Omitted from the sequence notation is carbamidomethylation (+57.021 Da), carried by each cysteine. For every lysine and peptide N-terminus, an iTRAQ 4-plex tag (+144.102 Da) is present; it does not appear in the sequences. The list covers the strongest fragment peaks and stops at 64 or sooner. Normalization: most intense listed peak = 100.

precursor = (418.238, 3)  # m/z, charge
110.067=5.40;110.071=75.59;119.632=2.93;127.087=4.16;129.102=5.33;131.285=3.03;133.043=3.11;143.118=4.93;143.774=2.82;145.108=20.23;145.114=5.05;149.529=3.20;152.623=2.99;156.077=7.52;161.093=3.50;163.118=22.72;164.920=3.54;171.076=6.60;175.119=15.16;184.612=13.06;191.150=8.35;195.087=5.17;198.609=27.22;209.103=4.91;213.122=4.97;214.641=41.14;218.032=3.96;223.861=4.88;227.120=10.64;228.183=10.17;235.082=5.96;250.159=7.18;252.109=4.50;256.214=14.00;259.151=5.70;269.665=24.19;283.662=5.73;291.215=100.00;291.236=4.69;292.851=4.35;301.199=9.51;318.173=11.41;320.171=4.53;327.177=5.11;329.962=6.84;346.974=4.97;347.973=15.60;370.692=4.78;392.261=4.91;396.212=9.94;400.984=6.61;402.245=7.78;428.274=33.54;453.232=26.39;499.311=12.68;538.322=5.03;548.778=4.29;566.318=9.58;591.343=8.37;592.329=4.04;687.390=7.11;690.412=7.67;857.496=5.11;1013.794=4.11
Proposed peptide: NHGISTAHK
Confidence: 0.99
Other candidates: n/a
PTMs: only the fixed ones | Elemental formula: C48[13C]6H89N17[15N]2O15 | Intensity explained: 59% | Cleavages seen: 8 of 8 | Stretches of unproven order: none
Peak identities: immonium H 110.071; whole tag 145.108; int HG 195.087; b2(2+) 198.609; int AH 209.103; y2(2+) 214.641; b3(2+) 227.120; y3(2+) 250.159; b1 259.151; b4(2+) 283.662; y1 291.215; b5-H2O(2+) 318.173; b5(2+) 327.177; b2 396.212; y2 428.274; b3 453.232; y3 499.311; a4 538.322; b4 566.318; y5 687.390; y7 857.496

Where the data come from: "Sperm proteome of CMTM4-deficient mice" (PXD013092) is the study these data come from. Sample from Mus musculus. Peptides were generated by digestion with trypsin. MS/MS acquired on Q Exactive.